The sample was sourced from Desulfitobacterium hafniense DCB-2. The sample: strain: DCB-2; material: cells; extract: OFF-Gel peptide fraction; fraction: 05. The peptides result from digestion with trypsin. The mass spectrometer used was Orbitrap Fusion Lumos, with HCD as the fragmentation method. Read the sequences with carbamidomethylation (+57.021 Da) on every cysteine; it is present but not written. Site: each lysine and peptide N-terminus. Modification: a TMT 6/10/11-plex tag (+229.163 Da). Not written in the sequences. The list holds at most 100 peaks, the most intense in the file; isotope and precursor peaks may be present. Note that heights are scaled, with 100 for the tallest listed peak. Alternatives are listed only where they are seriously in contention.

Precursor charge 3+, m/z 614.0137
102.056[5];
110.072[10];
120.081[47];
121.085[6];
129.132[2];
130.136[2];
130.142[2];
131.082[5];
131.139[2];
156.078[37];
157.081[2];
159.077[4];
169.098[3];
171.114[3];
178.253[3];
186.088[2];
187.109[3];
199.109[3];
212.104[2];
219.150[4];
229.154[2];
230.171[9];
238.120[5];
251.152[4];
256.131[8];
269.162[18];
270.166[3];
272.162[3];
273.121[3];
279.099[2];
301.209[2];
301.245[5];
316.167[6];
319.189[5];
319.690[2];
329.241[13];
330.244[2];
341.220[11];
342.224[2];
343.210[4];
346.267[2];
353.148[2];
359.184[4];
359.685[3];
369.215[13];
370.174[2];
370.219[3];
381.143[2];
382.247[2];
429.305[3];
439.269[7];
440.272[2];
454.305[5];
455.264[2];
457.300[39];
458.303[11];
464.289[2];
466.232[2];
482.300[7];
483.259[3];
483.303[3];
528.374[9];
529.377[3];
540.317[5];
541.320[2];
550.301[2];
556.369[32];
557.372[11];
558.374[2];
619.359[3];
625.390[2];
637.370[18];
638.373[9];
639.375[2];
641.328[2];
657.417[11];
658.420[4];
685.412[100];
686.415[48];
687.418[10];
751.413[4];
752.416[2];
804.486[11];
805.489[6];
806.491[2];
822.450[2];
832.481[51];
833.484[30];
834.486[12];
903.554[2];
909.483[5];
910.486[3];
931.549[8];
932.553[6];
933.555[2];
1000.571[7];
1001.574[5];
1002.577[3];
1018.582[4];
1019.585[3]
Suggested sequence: VQVEFVSANPTGLLH (prob. 0.99)
Formula: C81[13C]4H135N20[15N]O24
Precursor mass error: +5.4 ppm
Matched intensity: 91%
Backbone bonds with an ion: 14 of 14
Protein match: Arginine--tRNA ligase (argS, B8FZ89)
Termini: one end was not made by the enzyme
Residues whose order the peaks leave open: none
Peak identities: 685.412 is b4; 832.481 is b5; 686.415 is b4 isotope; 120.081 is immonium F; 457.300 is b2; 156.078 is y1; 556.369 is b3; 833.484 is b5 isotope; 637.370 is y6; 269.162 is y2; 369.215 is internal-PTGL; 329.241 is b1; 834.486 is b5 2nd isotope; 557.372 is b3 isotope; 804.486 is a5; 657.417 is a4; 458.303 is b2 isotope; 687.418 is b4 2nd isotope; 110.072 is immonium H; 638.373 is y6 isotope; 528.374 is a3; 230.171 is tag ion; 256.131 is internal-PTG; 931.549 is b6; 482.300 is internal-PTGLL; 439.269 is y4; 1000.571 is b7-H2O; 932.553 is b6 isotope; 805.489 is a5 isotope; 121.085 is immonium F isotope; 319.189 is y6²⁺; 102.056 is immonium E; 540.317 is y5; 909.483 is y9; 131.082 is internal-SA-CO; 238.120 is internal-PTG-H2O; 1001.574 is b7-H2O isotope; 301.245 is a1; 658.420 is a4 isotope; 159.077 is internal-SA; 251.152 is y2-H2O; 1018.582 is b7; 751.413 is y7; 370.219 is internal-PTGL isotope; 910.486 is y9 isotope; 199.109 is internal-PT; 619.359 is y6-H2O; 171.114 is internal-GL; 529.377 is a3 isotope; 483.303 is internal-PTGLL isotope; 187.109 is internal-VS; 270.166 is y2 isotope; 1002.577 is b7-H2O 2nd isotope; 1019.585 is b7 isotope; 272.162 is internal-TGL; 273.121 is internal-SAN; 169.098 is internal-VS-H2O; 429.305 is a2; 440.272 is y4 isotope; 157.081 is y1 isotope; 212.104 is internal-NP; 933.555 is b6 2nd isotope; 541.320 is y5 isotope; 129.132 is tag reporter; 382.247 is y3; 330.244 is b1 isotope; 639.375 is y6 2nd isotope; 131.139 is tag reporter; 130.136 is tag reporter; 186.088 is internal-AN; 319.690 is y6²⁺ isotope; 130.142 is tag reporter; 558.374 is b3 2nd isotope; 752.416 is y7 isotope; 903.554 is a6; 370.174 is internal-SANP; 822.450 is y8; 806.491 is a5 2nd isotope